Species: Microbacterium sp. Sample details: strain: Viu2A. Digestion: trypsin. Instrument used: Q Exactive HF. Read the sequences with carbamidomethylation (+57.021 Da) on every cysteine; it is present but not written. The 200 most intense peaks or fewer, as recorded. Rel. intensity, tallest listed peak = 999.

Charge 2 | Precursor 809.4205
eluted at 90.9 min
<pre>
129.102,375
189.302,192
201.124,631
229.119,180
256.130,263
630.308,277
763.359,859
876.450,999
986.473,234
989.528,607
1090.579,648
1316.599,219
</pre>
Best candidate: EVADLTILGDESSIR, probable
PTMs: none | Elemental formula: C68H116N18O27 | Calculated monoisotopic mass: 1616.8257 Da | Precursor error: +0.4 ppm | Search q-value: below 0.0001 | Order not fixed by the main ion series: E1-V2, A3-L5, G9-R15
Assignments:
- y7, 763.359
- y8, 876.450
- y9, 989.528
- y10, 1090.579
- b2, 229.119
- a2, 201.124